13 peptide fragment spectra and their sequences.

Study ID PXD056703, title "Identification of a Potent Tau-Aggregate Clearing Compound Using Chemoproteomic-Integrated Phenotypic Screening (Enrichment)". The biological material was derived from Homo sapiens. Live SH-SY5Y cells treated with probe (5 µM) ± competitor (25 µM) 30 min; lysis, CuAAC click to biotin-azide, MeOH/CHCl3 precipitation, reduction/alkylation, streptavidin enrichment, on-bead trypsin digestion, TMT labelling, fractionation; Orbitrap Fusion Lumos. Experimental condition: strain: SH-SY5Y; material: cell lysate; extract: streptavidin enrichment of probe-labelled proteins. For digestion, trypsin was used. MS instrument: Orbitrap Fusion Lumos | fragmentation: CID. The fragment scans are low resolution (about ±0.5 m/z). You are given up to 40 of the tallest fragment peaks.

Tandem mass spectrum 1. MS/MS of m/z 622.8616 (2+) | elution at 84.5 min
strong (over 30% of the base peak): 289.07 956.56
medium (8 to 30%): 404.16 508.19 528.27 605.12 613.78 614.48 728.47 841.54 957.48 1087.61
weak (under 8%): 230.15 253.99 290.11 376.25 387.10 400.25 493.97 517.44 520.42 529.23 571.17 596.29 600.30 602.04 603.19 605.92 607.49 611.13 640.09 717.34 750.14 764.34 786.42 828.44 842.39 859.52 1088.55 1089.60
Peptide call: [TMT6plex]-GIQSLLN[Deamidated]GGR
Match confidence: 99%
Other candidates: none
Monoisotopic mass: 1243.7087 Da
Cleavages seen: 5 of 9
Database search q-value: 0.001
Protein: HEAT repeat-containing protein 6 (HEATR6, Q6AI08)
Peak identities: y3 289.07; y4-NH3 387.10; b2 400.25; y4 404.16; b3 528.27; b3 13C 529.23; precursor-H2O^2+ 613.78; y7 717.34; b5 728.47; y8-NH3 828.44; b6 841.54; b6 13C 842.39; b7 956.56; b7 13C 957.48

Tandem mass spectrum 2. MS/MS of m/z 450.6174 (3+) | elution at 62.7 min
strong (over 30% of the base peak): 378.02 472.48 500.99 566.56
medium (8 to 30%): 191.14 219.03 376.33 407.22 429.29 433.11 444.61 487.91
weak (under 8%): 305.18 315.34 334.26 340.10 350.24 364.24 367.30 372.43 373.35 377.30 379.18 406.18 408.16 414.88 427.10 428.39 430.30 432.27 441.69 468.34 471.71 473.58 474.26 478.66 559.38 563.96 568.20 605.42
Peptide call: AFMGPLK[TMT6plex]K[TMT6plex]
Match confidence: 99%
Other candidates: none
Monoisotopic mass: 1348.8307 Da
Cleavages seen: 4 of 7
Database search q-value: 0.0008
Protein: Large ribosomal subunit protein uL3 (RPL3, P39023)
Peak identities: a2 191.14; b2 219.03; b3 350.24; y1 376.33; y1 13C 377.30; y6^3+ 378.02; b4 407.22; b4 13C 408.16; precursor-H2O^3+ 444.61; y4^2+ 472.48; b7^2+ 487.91; y5^2+ 500.99; y6^2+ 566.56

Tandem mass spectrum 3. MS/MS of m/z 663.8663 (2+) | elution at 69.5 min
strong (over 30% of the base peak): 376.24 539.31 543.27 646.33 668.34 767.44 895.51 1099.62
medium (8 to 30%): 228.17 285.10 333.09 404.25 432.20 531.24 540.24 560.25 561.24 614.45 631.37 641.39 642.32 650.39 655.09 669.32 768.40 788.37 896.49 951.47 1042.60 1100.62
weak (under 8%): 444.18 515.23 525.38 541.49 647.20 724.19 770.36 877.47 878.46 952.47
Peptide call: VQGFQVEYK[TMT6plex]
Match confidence: 99%
Other candidates: none
Monoisotopic mass: 1325.7182 Da
Cleavages seen: 8 of 8
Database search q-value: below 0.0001
Protein: Double-stranded RNA-binding protein Staufen homolog 1 (STAU1, O95793)
Peak identities: b2 228.17; b3 285.10; y1 376.24; a4 404.25; b4 432.20; y2 539.31; y2 13C 540.24; b5-NH3 543.27; b5 560.25; b5 13C 561.24; y8^2+ 614.45; a6 631.37; b6-H2O 641.39; b6-NH3 642.32; y3-H2O 650.39; precursor-H2O^2+ 655.09; y3 668.34; y3 13C 669.32; y4 767.44; y4 13C 768.40; b7-H2O 770.36; b7 788.37; y5-H2O 877.47; y5-NH3 878.46; y5 895.51; y5 13C 896.49; b8 951.47; b8 13C 952.47; y6 1042.60; y7 1099.62; y7 13C 1100.62

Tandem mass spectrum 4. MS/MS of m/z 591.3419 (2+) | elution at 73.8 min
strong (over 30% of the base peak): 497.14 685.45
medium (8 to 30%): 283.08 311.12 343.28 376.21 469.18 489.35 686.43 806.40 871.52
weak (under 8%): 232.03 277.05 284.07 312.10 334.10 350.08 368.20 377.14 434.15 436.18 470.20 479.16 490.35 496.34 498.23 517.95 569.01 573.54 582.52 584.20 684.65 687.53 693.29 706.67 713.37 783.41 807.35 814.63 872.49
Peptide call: FYGEPVIK[TMT6plex]
Match confidence: 99%
Other candidates: none
Monoisotopic mass: 1180.6695 Da
Cleavages seen: 5 of 7
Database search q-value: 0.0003
Protein: Saccharopine dehydrogenase-like oxidoreductase (SCCPDH, Q8NBX0)
Peak identities: a2 283.08; b2 311.12; y4^2+ 343.28; b3-H2O 350.08; b3 368.20; y1 376.21; y1 13C 377.14; y6^2+ 436.18; a4 469.18; y2 489.35; y2 13C 490.35; b4 497.14; b4 13C 498.23; precursor-H2O^2+ 582.52; y4 685.45; y4 13C 686.43; b6 693.29; b7 806.40; b7 13C 807.35; y6 871.52; y6 13C 872.49

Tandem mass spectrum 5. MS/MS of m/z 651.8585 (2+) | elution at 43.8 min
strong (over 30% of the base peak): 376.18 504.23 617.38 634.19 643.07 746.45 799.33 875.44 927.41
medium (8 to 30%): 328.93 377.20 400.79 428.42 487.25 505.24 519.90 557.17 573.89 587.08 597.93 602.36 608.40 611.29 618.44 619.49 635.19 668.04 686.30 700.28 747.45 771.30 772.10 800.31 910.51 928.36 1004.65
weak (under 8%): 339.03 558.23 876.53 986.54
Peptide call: VGAAEEELQK[TMT6plex]
Match confidence: 99%
Other candidates: none
Monoisotopic mass: 1301.7030 Da
Cleavages seen: 8 of 9
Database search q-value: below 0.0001
Protein: Ribosome-binding protein 1 (RRBP1, Q9P2E9)
Peak identities: y1 376.18; y1 13C 377.20; y2-NH3 487.25; y2 504.23; y2 13C 505.24; b6 557.17; b6 13C 558.23; y8^2+ 573.89; y9^2+ 602.36; y3 617.38; y3 13C 618.44; precursor-H2O^2+ 643.07; b7 686.30; y4 746.45; y4 13C 747.45; a8 771.30; b8 799.33; b8 13C 800.31; y5 875.44; y5 13C 876.53; b9 927.41; b9 13C 928.36; y6-H2O 986.54; y6 1004.65

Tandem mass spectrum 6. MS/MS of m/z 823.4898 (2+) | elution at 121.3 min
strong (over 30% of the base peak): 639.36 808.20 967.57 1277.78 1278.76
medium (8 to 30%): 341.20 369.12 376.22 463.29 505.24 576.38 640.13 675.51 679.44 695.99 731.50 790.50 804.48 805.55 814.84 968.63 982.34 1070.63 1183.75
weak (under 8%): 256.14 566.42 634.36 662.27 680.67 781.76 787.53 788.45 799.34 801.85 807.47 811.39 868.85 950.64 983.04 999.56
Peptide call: LAALPNVYEVISK[TMT6plex]
Match confidence: 99%
Other candidates: none
Monoisotopic mass: 1644.9653 Da
Cleavages seen: 9 of 12
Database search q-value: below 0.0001
Protein: DNA replication licensing factor MCM5 (MCM5, P33992)
Peak identities: b3 256.14; a4 341.20; b4 369.12; y1 376.22; y2 463.29; y3 576.38; y9^2+ 639.36; b7-NH3 662.27; y4 675.51; b7 679.44; y10^2+ 695.99; y11^2+ 731.50; y5-NH3 787.53; y5 804.48; y6-NH3 950.64; y6 967.57; y6 13C 968.63; b10 1070.63; b11 1183.75; y9 1277.78; y9 13C 1278.76

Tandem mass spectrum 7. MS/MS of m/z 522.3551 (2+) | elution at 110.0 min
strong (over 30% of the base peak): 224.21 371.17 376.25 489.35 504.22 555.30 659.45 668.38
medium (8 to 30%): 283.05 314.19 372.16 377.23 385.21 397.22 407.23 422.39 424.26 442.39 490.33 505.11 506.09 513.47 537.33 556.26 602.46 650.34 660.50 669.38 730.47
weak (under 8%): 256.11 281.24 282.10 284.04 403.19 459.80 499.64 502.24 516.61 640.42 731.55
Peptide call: SLLAGLLK[TMT6plex]
Match confidence: 99%
Other candidates: none
Monoisotopic mass: 1042.6953 Da
Cleavages seen: 6 of 7
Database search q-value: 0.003
Protein: RAC-beta serine/threonine-protein kinase (AKT2, P31751)
Peak identities: b3 314.19; y1 376.25; y1 13C 377.23; b4 385.21; y6^2+ 422.39; b5-H2O 424.26; b5 442.39; y2 489.35; y2 13C 490.33; precursor-H2O^2+ 513.47; b6-H2O 537.33; b6 555.30; b6 13C 556.26; y3 602.46; a7 640.42; b7-H2O 650.34; y4 659.45; y4 13C 660.50; b7 668.38; b7 13C 669.38; y5 730.47; y5 13C 731.55

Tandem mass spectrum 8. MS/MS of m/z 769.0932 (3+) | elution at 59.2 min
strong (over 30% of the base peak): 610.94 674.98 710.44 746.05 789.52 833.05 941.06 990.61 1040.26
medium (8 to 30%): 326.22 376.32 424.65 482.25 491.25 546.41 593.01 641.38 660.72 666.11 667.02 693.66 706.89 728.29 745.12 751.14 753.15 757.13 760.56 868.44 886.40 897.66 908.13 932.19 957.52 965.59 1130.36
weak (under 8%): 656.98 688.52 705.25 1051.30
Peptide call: LLVVSESSAAQEQDK[TMT6plex]DK[TMT6plex]
Match confidence: 99%
Other candidates: none
Monoisotopic mass: 2304.2579 Da
Cleavages seen: 14 of 16
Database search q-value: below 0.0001
Protein: A-kinase anchor protein 13 (AKAP13, Q12802)
Peak identities: b3 326.22; y1 376.32; y4^2+ 482.25; y2 491.25; y5^2+ 546.41; y6^2+ 610.94; b6 641.38; y14^3+ 660.72; y7^2+ 674.98; y8^2+ 710.44; b7 728.29; y9^2+ 746.05; y10^2+ 789.52; y11^2+ 833.05; b9-H2O 868.44; b9 886.40; y12^2+ 897.66; b15^2+ 908.13; y13-H2O^2+ 932.19; y13^2+ 941.06; b10 957.52; b16^2+ 965.59; y14^2+ 990.61; y15^2+ 1040.26

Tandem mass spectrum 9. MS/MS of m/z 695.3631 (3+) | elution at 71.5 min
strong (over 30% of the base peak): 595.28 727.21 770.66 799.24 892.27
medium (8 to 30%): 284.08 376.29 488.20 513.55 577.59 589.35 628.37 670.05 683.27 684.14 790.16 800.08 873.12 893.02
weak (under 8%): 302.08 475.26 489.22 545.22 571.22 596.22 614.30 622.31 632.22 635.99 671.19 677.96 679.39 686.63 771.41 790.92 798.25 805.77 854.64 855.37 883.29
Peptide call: DSVWGSGGGQQSVNHLVK[TMT6plex]
Match confidence: 99%
Other candidates: none
Monoisotopic mass: 2083.0650 Da
Cleavages seen: 10 of 17
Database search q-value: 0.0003
Protein: Programmed cell death protein 4 (PDCD4, Q53EL6)
Peak identities: b3-H2O 284.08; b3 302.08; y1 376.29; y2 475.26; b4 488.20; y7^2+ 513.55; b5 545.22; y8^2+ 577.59; y15^3+ 595.28; y16^3+ 628.37; b6 632.22; y10^2+ 670.05; y12^2+ 727.21; y13^2+ 770.66; y14-H2O^2+ 790.16; y14^2+ 799.24; y15^2+ 892.27

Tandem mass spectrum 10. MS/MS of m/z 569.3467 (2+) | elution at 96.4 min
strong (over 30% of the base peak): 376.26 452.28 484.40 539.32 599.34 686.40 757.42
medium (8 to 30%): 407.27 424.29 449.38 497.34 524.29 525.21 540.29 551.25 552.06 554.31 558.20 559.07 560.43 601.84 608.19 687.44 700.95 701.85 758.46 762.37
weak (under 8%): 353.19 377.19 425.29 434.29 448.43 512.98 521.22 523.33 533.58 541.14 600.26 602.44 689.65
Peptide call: LGPLAFYK[TMT6plex]
Match confidence: 99%
Other candidates: none
Monoisotopic mass: 1136.6797 Da
Cleavages seen: 6 of 7
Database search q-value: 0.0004
Protein: Mitochondrial dicarboxylate carrier (SLC25A10, Q9UBX3)
Peak identities: y1 376.26; y1 13C 377.19; a5 424.29; b5-H2O 434.29; b5 452.28; y6^2+ 484.40; y7^2+ 512.98; y2 539.32; y2 13C 540.29; precursor-H2O^2+ 560.43; b6 599.34; b6 13C 600.26; y3 686.40; y3 13C 687.44; y4 757.42; y4 13C 758.46; b7 762.37

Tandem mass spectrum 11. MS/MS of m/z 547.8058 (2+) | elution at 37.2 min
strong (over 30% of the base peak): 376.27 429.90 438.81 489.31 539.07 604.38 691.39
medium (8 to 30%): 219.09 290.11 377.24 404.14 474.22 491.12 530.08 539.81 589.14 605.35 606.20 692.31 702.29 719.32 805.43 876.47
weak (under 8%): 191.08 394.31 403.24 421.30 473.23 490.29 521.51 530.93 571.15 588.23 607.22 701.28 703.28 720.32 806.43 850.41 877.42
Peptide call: FAANSDLK[TMT6plex]
Match confidence: 99%
Other candidates: none
Monoisotopic mass: 1093.5971 Da
Cleavages seen: 6 of 7
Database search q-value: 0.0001
Protein: ADP-dependent glucokinase (ADPGK, Q9BRR6)
Peak identities: a2 191.08; b2 219.09; b3 290.11; y1 376.27; y1 13C 377.24; y5-H2O^2+ 394.31; y5^2+ 403.24; b4 404.14; y6-H2O^2+ 429.90; y6^2+ 438.81; b5-H2O 473.23; y7^2+ or b5-NH3 474.22; y2 489.31; y2 13C 490.29; b5 491.12; precursor-H2O^2+ 539.07; b6-H2O 588.23; b6-NH3 589.14; y3 604.38; y3 13C 605.35; b6 606.20; b6 13C 607.22; y4 691.39; y4 13C 692.31; b7-H2O 701.28; b7-NH3 702.29; b7-NH3 13C 703.28; b7 719.32; b7 13C 720.32; y5 805.43; y5 13C 806.43; y6 876.47; y6 13C 877.42

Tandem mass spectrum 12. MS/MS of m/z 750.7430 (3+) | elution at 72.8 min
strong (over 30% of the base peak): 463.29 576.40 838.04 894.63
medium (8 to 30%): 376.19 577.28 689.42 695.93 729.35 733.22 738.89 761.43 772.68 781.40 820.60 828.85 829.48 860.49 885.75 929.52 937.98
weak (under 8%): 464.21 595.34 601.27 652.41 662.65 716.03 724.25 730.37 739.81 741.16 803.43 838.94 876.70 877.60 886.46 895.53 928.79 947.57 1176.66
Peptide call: K[TMT6plex]QDQPTFDNSGNILSK[TMT6plex]
Match confidence: 85%
Other candidates: [TMT6plex]-KQDQPTFDNSGNILSK[TMT6plex] (confidence 15%)
These differ only in where the modification sits.
Monoisotopic mass: 2249.2058 Da
Cleavages seen: 11 of 15
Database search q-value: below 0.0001
Protein: Nesprin-2 (SYNE2, Q8WXH0)
Peak identities (top candidate): y1 376.19; y2 463.29; y3 576.40; y3 13C 577.28; b8^2+ 595.34; b3 601.27; b9^2+ 652.41; y4 689.42; b10^2+ 695.93; b11^2+ 724.25; b4 729.35; b4 13C 730.37; y12^2+ 761.43; b12^2+ 781.40; y5 803.43; b13-H2O^2+ 828.85; b13^2+ 838.04; y6 860.49; b14-H2O^2+ or b14-NH3^2+ 885.75; b14^2+ 894.63; y7-H2O or b15-NH3^2+ 929.52; b15^2+ or y15-H2O^2+ 937.98; y7 947.57; y9 1176.66

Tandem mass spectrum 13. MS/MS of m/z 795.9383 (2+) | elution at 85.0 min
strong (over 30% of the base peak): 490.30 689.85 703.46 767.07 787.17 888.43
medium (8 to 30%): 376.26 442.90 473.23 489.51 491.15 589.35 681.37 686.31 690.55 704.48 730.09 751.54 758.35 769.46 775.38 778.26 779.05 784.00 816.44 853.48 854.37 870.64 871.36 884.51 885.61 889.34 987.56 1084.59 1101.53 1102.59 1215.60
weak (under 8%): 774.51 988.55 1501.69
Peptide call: IVFEDGNINVNK[TMT6plex]
Match confidence: 99%
Other candidates: none
Monoisotopic mass: 1589.8616 Da
Cleavages seen: 8 of 11
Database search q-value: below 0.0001
Protein: Dihydropyrimidinase-related protein 1 (CRMP1, Q14194)
Peak identities: y1 376.26; y2-NH3 473.23; y2 490.30; y2 13C 491.15; y3 589.35; y4-NH3 686.31; y10^2+ 689.85; y4 703.46; y4 13C 704.48; b7-NH3 758.35; b7 775.38; precursor-H2O^2+ 787.17; y5 816.44; b8-NH3 871.36; b8 888.43; b8 13C 889.34; y7 987.56; y7 13C 988.55; y8-H2O or b10-NH3 1084.59; b10 1101.53; y8 1102.59; b11 1215.60